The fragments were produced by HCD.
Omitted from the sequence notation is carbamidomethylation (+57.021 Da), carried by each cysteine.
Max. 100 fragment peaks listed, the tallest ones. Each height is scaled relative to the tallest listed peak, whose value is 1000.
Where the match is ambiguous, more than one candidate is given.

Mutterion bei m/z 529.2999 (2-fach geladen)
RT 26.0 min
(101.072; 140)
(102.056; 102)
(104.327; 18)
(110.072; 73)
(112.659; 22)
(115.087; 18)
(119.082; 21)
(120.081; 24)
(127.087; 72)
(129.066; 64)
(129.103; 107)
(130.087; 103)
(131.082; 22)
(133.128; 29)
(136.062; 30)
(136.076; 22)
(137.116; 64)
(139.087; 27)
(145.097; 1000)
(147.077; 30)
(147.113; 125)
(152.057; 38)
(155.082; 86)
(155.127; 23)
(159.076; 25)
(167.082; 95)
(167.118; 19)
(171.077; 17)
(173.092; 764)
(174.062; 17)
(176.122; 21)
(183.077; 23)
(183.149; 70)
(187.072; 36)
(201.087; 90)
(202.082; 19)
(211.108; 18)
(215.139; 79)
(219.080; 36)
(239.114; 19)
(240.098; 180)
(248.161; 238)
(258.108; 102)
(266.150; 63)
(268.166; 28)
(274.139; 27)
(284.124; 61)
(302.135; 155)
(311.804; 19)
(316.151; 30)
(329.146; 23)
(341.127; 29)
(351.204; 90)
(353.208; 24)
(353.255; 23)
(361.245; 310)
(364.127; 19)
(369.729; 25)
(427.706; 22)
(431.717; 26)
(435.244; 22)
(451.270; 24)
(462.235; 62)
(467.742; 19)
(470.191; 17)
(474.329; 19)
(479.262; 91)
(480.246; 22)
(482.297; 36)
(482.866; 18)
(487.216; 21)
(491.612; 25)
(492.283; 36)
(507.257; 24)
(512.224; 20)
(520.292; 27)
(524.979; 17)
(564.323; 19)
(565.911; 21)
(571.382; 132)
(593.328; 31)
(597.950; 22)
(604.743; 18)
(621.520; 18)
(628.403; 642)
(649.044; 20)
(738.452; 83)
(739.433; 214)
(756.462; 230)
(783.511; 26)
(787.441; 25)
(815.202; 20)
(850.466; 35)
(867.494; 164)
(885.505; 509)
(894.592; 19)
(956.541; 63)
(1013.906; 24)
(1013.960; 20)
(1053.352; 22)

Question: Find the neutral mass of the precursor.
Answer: First m/z − 1.00728, then × 2: 1056.585 Da.

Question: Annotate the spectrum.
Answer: 147.113 [y1+ +K] | 248.161 [y2+ +T] | 361.245 [y3+ +L] | 474.329 [y4+ +I] | 571.382 [y5+ +P] | 628.403 [y6+ +G] | 756.462 [y7+ +Q] | 885.505 [y8+ +E] | 956.541 [y9+ +A] | 173.092 [b2+ +TA] | 302.135 [b3+ +E] | 487.216 [b5+ +QG] | 129.103 [y1-H2O+] | 130.087 [y1-NH3+] | 738.452 [y7-H2O+] | 739.433 [y7-NH3+] | 369.729 [y7-H2O++] | 867.494 [y8-H2O+] | 155.082 [b2-H2O+] | 284.124 [b3-H2O+] | 470.191 [b5-NH3+] | 145.097 [a2+] | 274.139 [a3+] | 520.292 [precursor-H2O++] | 183.077 [internal AE-H2O] | 201.087 [internal AE] | 215.139 [internal LT] | 240.098 [internal EQ-H2O] | 258.108 [internal EQ] | 268.166 [internal GPI] | 329.146 [internal AEQ] | 101.072 [immonium Q] | 102.056 [immonium E]

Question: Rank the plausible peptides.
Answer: TAEQGPILTK (near certain, 99%)

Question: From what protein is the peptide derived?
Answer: Interleukin enhancer-binding factor 3 (ILF3, Q12906), residues 514 to 523.

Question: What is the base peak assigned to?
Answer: m/z 145.097, ion a2+, the first 2 residues (TA), charge 1+, minus CO.

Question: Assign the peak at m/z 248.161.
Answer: The annotation at m/z 248.161 is y2+, which stands for the last 2 residues (TK), charge 1+.

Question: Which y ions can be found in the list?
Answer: y1, y2, y3, y4, y5, y6, y7, y8 and y9.